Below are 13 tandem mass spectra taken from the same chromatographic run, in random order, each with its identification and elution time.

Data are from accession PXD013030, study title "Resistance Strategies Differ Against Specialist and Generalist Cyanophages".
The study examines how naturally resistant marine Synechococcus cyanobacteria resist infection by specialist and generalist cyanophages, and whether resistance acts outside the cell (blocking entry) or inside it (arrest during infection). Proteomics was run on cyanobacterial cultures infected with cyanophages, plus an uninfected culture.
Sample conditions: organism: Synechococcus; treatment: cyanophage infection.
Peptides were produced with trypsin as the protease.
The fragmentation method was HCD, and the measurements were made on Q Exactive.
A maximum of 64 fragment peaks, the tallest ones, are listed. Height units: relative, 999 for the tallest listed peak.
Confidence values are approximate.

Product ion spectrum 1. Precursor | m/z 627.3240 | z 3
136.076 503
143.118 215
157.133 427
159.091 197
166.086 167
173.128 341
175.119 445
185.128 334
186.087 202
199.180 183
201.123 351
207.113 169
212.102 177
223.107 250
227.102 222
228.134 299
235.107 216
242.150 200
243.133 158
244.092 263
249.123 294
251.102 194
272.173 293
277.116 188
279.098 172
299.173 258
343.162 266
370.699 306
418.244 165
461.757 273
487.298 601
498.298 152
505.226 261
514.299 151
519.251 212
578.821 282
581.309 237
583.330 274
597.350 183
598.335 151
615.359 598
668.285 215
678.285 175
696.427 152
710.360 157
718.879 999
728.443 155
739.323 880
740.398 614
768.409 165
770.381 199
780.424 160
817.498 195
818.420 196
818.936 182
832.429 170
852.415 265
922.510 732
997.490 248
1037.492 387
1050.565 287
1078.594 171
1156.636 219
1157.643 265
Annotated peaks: y_1 (175.12) | y_2 (272.17) | y_4 (514.30) | y_6 (740.40) | y_6++ (370.70) | y_9 (997.49) | y_14++ (818.94) | b_2 (244.09) | b_3 (343.16) | b_6 (770.38) | imm W (159.09)
Best hit: DQVLQWLAADPELEPR (confidence 0.99)
Eluted at 214.7 min

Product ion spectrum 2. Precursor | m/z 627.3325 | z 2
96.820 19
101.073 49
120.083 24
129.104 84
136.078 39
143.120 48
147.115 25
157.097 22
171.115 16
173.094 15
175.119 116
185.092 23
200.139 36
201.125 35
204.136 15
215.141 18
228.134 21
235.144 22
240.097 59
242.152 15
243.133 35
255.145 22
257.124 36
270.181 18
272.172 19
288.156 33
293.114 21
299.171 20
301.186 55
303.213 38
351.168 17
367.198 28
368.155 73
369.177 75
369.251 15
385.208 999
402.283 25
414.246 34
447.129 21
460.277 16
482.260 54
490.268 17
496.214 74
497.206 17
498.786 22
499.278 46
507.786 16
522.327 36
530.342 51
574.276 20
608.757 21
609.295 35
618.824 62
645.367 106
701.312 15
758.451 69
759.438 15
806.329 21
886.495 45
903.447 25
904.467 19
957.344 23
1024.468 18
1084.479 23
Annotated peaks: y_1 (175.12) | y_2 (303.21) | y_3 (402.28) | y_4 (530.34) | y_5 (645.37) | y_6 (758.45) | y_8++ (507.79) | b_2 (240.10) | b_3 (368.16) | b_4 (496.21) | b_5 (609.30) | y_8-H2O++ (498.79) | y_8-NH3++ (499.28) | precursor-NH3++ (618.82)
Best hit: [-17.0265]-QQQQIDQVKR (confidence 0.99)
Eluted at 66.9 min

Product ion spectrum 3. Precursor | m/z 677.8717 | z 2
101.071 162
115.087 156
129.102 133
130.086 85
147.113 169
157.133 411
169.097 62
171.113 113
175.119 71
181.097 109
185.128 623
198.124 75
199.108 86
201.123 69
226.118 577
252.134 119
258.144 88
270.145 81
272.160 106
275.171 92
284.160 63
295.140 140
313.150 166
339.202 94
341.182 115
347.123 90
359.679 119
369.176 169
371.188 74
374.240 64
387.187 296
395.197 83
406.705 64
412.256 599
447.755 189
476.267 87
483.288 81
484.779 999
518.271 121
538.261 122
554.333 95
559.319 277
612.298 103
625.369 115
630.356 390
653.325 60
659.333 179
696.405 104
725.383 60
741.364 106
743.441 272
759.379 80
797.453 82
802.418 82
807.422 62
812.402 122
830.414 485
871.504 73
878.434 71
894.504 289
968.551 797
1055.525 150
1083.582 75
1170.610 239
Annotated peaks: y_1 (147.11) | y_2 (275.17) | y_3 (374.24) | y_5 (559.32) | y_6 (630.36) | y_7 (743.44) | y_8 (871.50) | y_9 (968.55) | y_9++ (484.78) | y_10 (1083.58) | y_11 (1170.61) | b_2 (185.13) | b_3 (272.16) | b_4 (387.19) | b_6 (612.30) | b_7 (725.38) | y_1-H2O (129.10) | y_1-NH3 (130.09) | y_2-NH3 (258.14) | y_9-NH3++ (476.27) | b_4-H2O (369.18) | a_2 (157.13) | int(PQ-CO) (198.12) | int(PQ) (226.12) | int(PQL) (339.20) | imm Q (101.07)
Best hit: LASDPQLAGQVQK (confidence 0.99)
Eluted at 78.8 min

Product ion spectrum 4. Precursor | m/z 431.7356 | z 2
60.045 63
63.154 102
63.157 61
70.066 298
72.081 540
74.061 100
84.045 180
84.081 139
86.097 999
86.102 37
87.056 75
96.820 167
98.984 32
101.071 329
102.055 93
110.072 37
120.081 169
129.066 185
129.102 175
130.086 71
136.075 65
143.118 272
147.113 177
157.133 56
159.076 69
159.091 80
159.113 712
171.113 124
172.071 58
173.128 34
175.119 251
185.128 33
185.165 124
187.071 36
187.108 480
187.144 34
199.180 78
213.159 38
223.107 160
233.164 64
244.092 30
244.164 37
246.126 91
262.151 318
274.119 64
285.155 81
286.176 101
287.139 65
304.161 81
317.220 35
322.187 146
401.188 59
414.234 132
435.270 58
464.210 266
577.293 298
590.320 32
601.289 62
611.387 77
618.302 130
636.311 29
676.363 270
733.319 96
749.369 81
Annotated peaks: y_1 (175.12) | y_2 (262.15) | y_4 (464.21) | y_5 (577.29) | y_6 (676.36) | b_2 (187.11) | b_3 (286.18) | a_1 (60.05) | a_2 (159.11) | int(VL-CO) (185.17) | int(VL) (213.16) | imm V (72.08) | imm L/I (86.10)
Best hit: SVVLSDSR (confidence 0.99)
Eluted at 53.9 min

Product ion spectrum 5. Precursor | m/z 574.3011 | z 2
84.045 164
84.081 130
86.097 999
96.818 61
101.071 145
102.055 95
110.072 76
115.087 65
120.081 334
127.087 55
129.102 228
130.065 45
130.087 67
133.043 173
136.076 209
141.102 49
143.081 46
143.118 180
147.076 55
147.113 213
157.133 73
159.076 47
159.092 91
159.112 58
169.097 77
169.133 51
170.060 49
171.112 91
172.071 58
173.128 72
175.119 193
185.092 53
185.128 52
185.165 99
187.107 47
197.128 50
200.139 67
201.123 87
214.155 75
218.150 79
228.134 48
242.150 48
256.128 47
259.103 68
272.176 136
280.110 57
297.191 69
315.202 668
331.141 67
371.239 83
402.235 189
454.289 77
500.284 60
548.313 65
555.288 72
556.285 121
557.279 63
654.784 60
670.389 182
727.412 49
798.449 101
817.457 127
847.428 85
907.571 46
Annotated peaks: y_1 (175.12) | y_3 (371.24) | y_4 (500.28) | y_6 (670.39) | y_7 (817.46) | b_2 (171.11) | b_3 (331.14) | a_2 (143.12) | imm E-H2O (84.05) | imm L/I (86.10) | imm E (102.06) | imm F (120.08) | imm C(cam) (133.04)
Best hit: GLC[+57.0215]FGIEPVR (confidence 0.99)
Eluted at 146.3 min

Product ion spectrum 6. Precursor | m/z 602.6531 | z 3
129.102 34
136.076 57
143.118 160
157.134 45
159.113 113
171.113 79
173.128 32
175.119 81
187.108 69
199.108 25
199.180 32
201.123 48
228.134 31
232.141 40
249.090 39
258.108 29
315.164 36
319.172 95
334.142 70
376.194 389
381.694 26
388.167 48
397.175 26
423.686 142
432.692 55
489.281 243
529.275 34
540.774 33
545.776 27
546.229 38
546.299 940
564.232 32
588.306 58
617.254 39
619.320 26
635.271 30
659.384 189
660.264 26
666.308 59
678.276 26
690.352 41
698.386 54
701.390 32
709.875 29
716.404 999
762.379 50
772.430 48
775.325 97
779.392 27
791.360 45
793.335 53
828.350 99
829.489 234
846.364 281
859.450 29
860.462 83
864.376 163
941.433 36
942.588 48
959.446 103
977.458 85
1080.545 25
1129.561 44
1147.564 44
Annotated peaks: y_1 (175.12) | y_2 (232.14) | y_3 (319.17) | y_4 (376.19) | y_5 (489.28) | y_6 (546.30) | y_7 (659.38) | y_8 (716.40) | y_9 (829.49) | b_2 (187.11) | b_3 (334.14) | b_5 (564.23) | b_6 (635.27) | b_8 (793.34) | b_9 (864.38) | b_10 (977.46) | b_12 (1147.56) | y_6-NH3 (529.28) | b_6-H2O (617.25) | b_8-H2O (775.33) | b_9-H2O (846.36) | b_10-H2O (959.45) | b_12-H2O (1129.56) | a_2 (159.11) | int(LG-CO) (143.12) | int(LG) (171.11) | int(GIG) (228.13) | int(M[+15.9949]T) (249.09) | int(EAG) (258.11) | int(GIGS) (315.16)
Best hit: SVM[+15.9949]TEAGTALLGIGIGSGR (confidence 0.99)
Eluted at 176.5 min

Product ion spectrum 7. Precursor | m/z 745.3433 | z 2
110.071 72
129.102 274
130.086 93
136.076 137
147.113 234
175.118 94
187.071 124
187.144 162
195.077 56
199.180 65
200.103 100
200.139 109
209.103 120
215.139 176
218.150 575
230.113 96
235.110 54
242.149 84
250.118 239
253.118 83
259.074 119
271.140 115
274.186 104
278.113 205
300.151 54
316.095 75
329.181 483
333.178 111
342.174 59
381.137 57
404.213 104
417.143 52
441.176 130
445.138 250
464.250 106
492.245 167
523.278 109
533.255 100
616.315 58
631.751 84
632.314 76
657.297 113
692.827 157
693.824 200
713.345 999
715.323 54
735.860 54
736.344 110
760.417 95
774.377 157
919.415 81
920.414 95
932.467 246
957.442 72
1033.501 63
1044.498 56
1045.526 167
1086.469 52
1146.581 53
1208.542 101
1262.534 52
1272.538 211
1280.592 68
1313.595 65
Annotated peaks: y_1 (147.11) | y_2 (218.15) | y_3 (333.18) | y_4 (404.21) | y_5 (533.26) | y_7 (760.42) | y_9 (932.47) | y_10++ (523.28) | y_12++ (616.32) | b_2 (259.07) | b_3 (316.10) | b_4 (445.14) | b_9 (957.44) | b_10 (1086.47) | b_12 (1272.54) | y_1-H2O (129.10) | y_1-NH3 (130.09) | y_2-H2O (200.14) | b_2-CH4SO (195.08) | b_4-CH4SO (381.14) | b_12-CH4SO (1208.54) | a_4 (417.14) | precursor-CH4SO++ (713.35) | precursor-H2O++ (736.34)
Best hit: [-17.0265]-QM[+15.9949]GELGDKVEADAK (confidence 0.99)
Eluted at 87.0 min

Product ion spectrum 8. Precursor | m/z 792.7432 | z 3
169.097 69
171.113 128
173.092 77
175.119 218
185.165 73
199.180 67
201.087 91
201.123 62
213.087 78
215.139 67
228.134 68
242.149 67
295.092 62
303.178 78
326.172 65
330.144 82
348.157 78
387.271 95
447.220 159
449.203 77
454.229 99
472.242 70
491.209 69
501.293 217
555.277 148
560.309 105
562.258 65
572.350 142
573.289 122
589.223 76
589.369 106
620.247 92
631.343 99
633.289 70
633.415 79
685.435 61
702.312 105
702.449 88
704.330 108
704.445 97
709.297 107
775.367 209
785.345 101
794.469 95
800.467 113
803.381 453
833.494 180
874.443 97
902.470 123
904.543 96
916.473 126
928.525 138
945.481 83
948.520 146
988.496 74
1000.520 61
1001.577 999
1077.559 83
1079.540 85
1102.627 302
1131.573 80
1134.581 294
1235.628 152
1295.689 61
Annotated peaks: y_1 (175.12) | y_3 (387.27) | y_5 (633.42) | y_6 (704.45) | y_7 (833.49) | y_9 (1001.58) | y_9++ (501.29) | y_10 (1102.63) | y_16++ (902.47) | b_2 (171.11) | b_5 (472.24) | b_6 (573.29) | b_5-H2O (454.23) | b_6-H2O (555.28) | int(EAF-H2O) (330.14) | int(EAF) (348.16) | int(PDTM[+15.9949]QL) (702.31)
Best hit: GLETATPDTM[+15.9949]QLTPAEAFVLVR (confidence 0.99)
Eluted at 202.9 min

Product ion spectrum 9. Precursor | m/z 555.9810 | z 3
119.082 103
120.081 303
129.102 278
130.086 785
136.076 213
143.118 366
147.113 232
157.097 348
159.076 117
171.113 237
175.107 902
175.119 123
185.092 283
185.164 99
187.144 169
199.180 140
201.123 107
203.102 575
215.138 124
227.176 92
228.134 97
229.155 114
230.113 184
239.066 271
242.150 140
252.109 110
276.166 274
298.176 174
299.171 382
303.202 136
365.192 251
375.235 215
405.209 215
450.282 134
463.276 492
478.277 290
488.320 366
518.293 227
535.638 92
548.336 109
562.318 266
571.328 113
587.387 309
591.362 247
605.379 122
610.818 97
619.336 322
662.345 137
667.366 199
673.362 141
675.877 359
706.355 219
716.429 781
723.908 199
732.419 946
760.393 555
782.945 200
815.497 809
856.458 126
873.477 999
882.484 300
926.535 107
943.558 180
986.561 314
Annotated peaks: y_1 (147.11) | y_3 (303.20) | y_6 (673.36) | y_7 (760.39) | y_8 (873.48) | y_9 (986.56) | y_10++ (562.32) | y_11++ (619.34) | y_12++ (675.88) | y_13++ (732.42) | y_14++ (782.95) | b_2 (203.10) | y_1-H2O (129.10) | y_1-NH3 (130.09) | y_2-NH3 (229.16) | y_8-NH3 (856.46) | y_11-NH3++ (610.82) | y_12-NH3++ (667.37) | y_13-NH3++ (723.91) | b_2-H2O (185.09) | b_3-H2O (298.18) | a_2 (175.11) | int(GV) (157.10) | int(TL-CO) (187.14) | int(LL-CO) (199.18) | int(LS) (201.12) | int(TL) (215.14) | int(LL) (227.18) | int(LN) (228.13) | int(NH) (252.11) | int(LNH) (365.19) | int(LLNH) (478.28)
Best hit: TTLLNHILSNQQGVK (confidence 0.99)
Eluted at 139.9 min

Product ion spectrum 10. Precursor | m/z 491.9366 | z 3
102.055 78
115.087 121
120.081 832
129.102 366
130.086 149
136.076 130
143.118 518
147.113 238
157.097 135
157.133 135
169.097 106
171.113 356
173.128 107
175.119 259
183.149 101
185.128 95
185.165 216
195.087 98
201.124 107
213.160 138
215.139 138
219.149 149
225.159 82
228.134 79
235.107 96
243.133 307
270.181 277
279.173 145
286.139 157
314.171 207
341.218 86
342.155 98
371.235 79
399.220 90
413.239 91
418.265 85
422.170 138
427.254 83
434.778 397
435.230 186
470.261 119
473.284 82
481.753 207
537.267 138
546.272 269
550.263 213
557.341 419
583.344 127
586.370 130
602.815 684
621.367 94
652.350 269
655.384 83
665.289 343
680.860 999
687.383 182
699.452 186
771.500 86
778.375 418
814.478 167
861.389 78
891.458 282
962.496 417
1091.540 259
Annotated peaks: y_1 (147.11) | y_3 (422.17) | y_4 (550.26) | y_5 (665.29) | y_6 (778.38) | y_7 (891.46) | y_8 (962.50) | y_8++ (481.75) | y_9 (1091.54) | y_9++ (546.27) | y_10++ (602.82) | y_11++ (652.35) | y_12++ (680.86) | b_2 (171.11) | b_3 (270.18) | b_6 (583.34) | y_1-H2O (129.10) | y_1-NH3 (130.09) | y_9-H2O++ (537.27) | a_2 (143.12) | int(GV) (157.10) | int(AL-CO) (157.13) | int(AL) (185.13) | int(VL-CO) (185.17) | int(VL) (213.16) | int(LE-CO) (215.14) | int(LE) (243.13) | int(LEA) (314.17) | int(GVLE) (399.22) | int(VLEA) (413.24) | int(LEAL) (427.25) | imm E (102.06)
Best hit: IGVLEALIDKC[+57.0215]DK (confidence 0.99)
Eluted at 174.4 min

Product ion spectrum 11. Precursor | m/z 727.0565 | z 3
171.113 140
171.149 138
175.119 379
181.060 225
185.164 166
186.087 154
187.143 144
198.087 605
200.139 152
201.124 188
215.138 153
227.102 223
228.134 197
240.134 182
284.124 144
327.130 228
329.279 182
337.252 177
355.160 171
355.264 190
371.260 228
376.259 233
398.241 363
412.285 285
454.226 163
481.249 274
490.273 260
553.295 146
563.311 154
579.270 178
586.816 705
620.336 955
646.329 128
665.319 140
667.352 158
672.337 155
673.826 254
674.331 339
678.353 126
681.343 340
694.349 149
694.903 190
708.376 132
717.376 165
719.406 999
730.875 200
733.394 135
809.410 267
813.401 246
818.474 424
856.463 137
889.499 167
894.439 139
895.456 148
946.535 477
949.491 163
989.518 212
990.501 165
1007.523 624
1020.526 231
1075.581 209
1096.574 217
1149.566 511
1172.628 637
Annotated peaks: y_1 (175.12) | y_5 (563.31) | y_6 (620.34) | y_7 (719.41) | y_8 (818.47) | y_9 (889.50) | y_10 (946.54) | y_11 (1075.58) | y_12 (1172.63) | y_12++ (586.82) | b_2 (186.09) | b_8 (894.44) | b_9 (1007.52) | b_13++ (681.34) | b_14++ (730.88) | b_9-H2O (989.52) | b_9-NH3 (990.50) | b_13-H2O++ (672.34) | int(AV) (171.11) | int(TL-CO) (187.14) | int(SL) (201.12) | int(TL) (215.14) | int(PE) (227.10) | int(GAV) (228.13) | int(PEG) (284.12) | int(PEGA) (355.16) | int(PEGAV) (454.23) | int(PEGAVV) (553.30)
Best hit: NANHKLDTLPEGAVVGTSSLR (confidence 0.99)
Eluted at 232.1 min

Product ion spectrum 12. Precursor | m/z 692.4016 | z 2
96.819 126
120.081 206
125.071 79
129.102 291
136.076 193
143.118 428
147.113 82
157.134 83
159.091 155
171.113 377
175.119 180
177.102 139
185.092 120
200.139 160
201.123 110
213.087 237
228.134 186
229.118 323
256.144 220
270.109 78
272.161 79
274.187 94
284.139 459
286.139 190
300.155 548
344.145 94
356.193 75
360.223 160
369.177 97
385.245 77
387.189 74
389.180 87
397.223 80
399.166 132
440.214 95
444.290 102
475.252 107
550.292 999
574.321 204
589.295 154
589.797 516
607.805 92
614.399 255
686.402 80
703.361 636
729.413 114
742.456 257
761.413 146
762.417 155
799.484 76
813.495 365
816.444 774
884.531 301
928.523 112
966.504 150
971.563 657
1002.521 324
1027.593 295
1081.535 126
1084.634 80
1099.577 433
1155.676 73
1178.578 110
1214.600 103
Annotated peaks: y_1 (175.12) | y_2 (274.19) | y_4 (444.29) | y_6 (614.40) | y_7 (742.46) | y_8 (813.50) | y_9 (884.53) | y_10 (971.56) | y_11 (1084.63) | y_12 (1155.68) | b_2 (229.12) | b_3 (300.16) | a_2 (201.12) | a_3 (272.16) | int(DALS) (387.19)
Best hit: LDALSAAQGLAVVR (confidence 0.99)
Further peaks fit a co-eluting peptide: GLDPWIEVDGGVK (2+, m/z 692.86): y_1 (147.11) | b_2 (171.11) | b_3 (286.14) | y_4 (360.22) | y_5 (475.25) | y_6 (574.32) | y_7 (703.36) | y_8 (816.44) | y_9 (1002.52) | y_10 (1099.58) | y_11 (1214.60)
Eluted at 166.5 min

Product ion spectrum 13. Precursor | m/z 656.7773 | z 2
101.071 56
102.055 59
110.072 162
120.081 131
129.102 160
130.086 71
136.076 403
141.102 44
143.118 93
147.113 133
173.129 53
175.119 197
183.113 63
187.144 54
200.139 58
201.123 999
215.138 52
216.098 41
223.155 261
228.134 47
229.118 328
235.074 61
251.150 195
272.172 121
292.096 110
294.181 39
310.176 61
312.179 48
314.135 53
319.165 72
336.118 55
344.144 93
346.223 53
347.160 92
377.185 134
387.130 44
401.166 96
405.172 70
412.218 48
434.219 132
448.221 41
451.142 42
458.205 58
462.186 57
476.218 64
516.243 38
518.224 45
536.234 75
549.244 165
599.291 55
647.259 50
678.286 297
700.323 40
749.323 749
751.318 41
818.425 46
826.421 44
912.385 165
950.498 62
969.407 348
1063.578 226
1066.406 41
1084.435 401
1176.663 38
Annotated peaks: y_1 (175.12) | y_3 (434.22) | y_4 (549.24) | y_5 (678.29) | y_6 (749.32) | y_7 (912.39) | y_8 (969.41) | y_9 (1084.44) | b_2 (229.12) | b_3 (344.14) | b_4 (401.17) | a_2 (201.12) | int(DGY) (336.12) | imm E (102.06) | imm Y (136.08)
Best hit: DLDGYAEDC[+57.0215]VR (confidence 0.99)
Eluted at 105.0 min